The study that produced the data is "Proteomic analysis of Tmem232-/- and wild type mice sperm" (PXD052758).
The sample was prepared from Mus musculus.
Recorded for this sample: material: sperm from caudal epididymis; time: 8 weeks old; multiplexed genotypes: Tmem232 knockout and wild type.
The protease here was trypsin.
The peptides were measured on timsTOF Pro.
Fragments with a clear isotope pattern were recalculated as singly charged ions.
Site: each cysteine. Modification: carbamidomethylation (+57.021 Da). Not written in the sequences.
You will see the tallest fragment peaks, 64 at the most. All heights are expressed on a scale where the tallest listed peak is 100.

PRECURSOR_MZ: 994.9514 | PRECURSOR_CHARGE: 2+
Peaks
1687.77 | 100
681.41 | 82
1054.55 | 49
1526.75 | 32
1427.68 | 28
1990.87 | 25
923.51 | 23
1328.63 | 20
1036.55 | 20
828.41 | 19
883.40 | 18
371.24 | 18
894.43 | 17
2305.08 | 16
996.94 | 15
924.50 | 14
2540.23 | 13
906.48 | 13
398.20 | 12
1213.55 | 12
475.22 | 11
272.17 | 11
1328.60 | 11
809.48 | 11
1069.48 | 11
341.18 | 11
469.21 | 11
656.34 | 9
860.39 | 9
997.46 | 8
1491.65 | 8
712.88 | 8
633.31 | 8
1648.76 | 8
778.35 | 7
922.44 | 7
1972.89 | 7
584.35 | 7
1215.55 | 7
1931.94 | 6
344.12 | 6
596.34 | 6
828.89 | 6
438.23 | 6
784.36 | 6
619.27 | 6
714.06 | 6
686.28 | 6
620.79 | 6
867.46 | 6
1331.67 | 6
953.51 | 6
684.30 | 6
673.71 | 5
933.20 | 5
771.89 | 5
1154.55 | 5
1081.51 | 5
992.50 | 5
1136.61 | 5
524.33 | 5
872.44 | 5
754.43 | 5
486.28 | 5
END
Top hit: SDVPVYDGSWVEWYMR
Conf.: 99%
Modifications: none
Precursor mass error: +5.4 ppm
Explained intensity: 22%
Organism: Mus musculus
Ion assignments: y3 = 469.21; int. PVYD = 475.22; y5 = 784.36; y6 = 883.40; y7 = 1069.48; y9 = 1213.55; y10 = 1328.60; y11 = 1491.65; y13 = 1687.77